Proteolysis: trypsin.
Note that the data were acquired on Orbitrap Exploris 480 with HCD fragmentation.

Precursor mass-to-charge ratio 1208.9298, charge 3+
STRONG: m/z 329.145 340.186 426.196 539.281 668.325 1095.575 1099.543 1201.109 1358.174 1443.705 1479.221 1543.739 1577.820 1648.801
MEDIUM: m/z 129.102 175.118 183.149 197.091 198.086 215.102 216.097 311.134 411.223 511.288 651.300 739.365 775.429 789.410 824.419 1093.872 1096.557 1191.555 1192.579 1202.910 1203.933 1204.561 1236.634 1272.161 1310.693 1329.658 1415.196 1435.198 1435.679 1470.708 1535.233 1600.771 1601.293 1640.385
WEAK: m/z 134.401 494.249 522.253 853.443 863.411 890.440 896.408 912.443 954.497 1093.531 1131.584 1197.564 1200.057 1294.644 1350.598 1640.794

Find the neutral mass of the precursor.
The m/z less the proton mass (1.00728), all multiplied by 3, is 3623.768 Da.

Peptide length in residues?
34 residues.

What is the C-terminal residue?
R, that is, arginine.

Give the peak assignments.
y1 (175.12) | b2-H2O (197.09) | internal-TN-H2O (198.09) | b2 (215.10) | internal-TN (216.10) | b3-H2O (311.13) | b3 (329.15) | internal-PIE (340.19) | internal-PIEA (411.22) | b4 (426.20) | a5 (511.29) | b5-NH3 (522.25) | b5 (539.28) | b6-NH3 (651.30) | b6 (668.33) | b7 (739.37) | y6 (775.43) | y13^2 (789.41) | y14^2 (853.44) | y7 (890.44) | y16^2 (954.50) | y19^2 (1095.58) | y31^3 (1099.54) | y9 (1131.58) | y21-NH3^2 (1192.58) | y21^2 (1201.11) | precursor-H2O^3 (1202.91) | y22^2 (1236.63) | y23^2 (1272.16) | y10 (1294.64) | y24^2 (1329.66) | y25^2 (1358.17) | y26^2 (1415.20) | y27-NH3^2 (1435.20) | y27^2 (1443.71) | y28-NH3^2 (1470.71) | y28^2 (1479.22) | y29-NH3^2 (1535.23) | y29^2 (1543.74) | y13 (1577.82) | y31^2 (1648.80)

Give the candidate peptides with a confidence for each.
(+42.01)-ATNPIEAGNGDAAPNPNATTKPSVYLQDTEELKR [0.99]